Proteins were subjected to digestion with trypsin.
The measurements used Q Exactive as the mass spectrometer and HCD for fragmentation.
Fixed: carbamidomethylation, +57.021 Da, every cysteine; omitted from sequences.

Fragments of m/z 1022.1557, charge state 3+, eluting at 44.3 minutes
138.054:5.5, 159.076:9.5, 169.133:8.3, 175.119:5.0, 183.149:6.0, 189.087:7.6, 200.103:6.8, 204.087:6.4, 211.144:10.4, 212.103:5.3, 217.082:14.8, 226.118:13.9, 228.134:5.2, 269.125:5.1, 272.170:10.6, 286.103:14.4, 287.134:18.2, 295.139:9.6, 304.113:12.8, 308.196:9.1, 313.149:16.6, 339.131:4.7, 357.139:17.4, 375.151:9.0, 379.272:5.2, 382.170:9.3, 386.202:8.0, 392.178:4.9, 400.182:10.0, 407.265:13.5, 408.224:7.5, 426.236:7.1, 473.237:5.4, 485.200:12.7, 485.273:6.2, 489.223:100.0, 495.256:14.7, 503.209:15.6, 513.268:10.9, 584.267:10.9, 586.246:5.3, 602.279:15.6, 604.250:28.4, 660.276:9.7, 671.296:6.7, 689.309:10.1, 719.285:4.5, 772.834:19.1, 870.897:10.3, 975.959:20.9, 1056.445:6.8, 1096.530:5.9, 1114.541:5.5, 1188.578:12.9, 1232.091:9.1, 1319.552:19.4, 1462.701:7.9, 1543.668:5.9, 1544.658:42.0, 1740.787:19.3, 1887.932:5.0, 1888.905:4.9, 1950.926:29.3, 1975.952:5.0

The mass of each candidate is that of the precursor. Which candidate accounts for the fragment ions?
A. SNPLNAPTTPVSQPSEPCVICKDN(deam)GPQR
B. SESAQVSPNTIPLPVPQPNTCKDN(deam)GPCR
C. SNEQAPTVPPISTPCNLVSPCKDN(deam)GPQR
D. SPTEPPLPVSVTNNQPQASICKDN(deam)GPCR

Option B, SESAQVSPNTIPLPVPQPNTCKDN(deam)GPCR. The b and y ions that match come to 1 for A, 21 for B, 1 for C and 4 for D.

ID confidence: confident
Fragment matches: int SA = 159.076 | y(1)+ = 175.119 | int IP-CO = 183.149 | a(2)+ = 189.087 | int AQ = 200.103 | int IP = 211.144 | int PN = 212.103 | b(2)+ = 217.082 | int PQ = 226.118 | int QV = 228.134 | int SAQ-H2O = 269.125 | b(3)-H2O+ = 286.103 | int SAQ = 287.134 | int PNT-H2O = 295.139 | b(3)+ = 304.113 | int PLP = 308.196 | int PNT = 313.149 | b(4)-H2O+ = 357.139 | b(4)+ = 375.151 | int SAQV = 386.202 | int SPNT = 400.182 | int PLPV = 407.265 | int PNTI = 426.236 | b(5)-H2O+ = 485.200 | y(4)+ = 489.223 | b(5)+ = 503.209 | b(6)-H2O+ = 584.267 | b(6)+ = 602.279 | y(5)+ = 604.250 | y(11)++ = 660.276 | b(7)-H2O+ = 671.296 | b(7)+ = 689.309 | y(6)+ = 719.285 | y(13)++ = 772.834 | y(15)++ = 870.897 | y(17)++ = 975.959 | b(11)-H2O+ = 1096.530 | b(11)+ = 1114.541 | y(21)++ = 1188.578 | y(22)++ = 1232.091 | y(11)+ = 1319.552 | y(13)+ = 1544.658 | y(15)+ = 1740.787 | y(17)+ = 1950.926